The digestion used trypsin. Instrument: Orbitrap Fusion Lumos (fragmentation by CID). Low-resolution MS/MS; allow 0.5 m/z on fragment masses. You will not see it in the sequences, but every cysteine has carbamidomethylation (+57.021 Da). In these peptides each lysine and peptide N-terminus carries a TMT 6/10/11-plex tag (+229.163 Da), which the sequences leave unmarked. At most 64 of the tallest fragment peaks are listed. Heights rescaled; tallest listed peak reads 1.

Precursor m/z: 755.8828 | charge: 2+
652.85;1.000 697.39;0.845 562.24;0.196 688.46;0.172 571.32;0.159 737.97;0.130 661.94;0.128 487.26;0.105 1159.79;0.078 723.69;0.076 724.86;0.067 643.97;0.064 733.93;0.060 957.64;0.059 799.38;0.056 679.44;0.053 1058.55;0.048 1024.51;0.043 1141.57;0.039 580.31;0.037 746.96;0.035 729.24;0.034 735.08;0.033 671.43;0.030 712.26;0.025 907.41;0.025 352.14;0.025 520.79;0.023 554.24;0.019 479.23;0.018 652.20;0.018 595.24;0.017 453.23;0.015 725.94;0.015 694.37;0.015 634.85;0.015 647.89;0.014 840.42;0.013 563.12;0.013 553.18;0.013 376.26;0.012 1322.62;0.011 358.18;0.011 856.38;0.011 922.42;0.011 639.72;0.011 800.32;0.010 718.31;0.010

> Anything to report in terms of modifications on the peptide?
None.

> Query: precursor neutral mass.
1509.751 Da, from (m/z − 1.00728) × 2.

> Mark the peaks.
  352.14 y3 +YAV
  712.26 y7
  1024.51 y10 +PSQ
  487.26 b2 +QE
  671.43 b4 +PS
  799.38 b5 +Q
  957.64 b7 +GT
  1058.55 b8 +T
  1159.79 b9 +T
  1141.57 b9-H2O
  746.96 precursor-H2O++
  800.32 b5 isotope

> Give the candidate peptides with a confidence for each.
QEPSQGTTTYAV (0.99)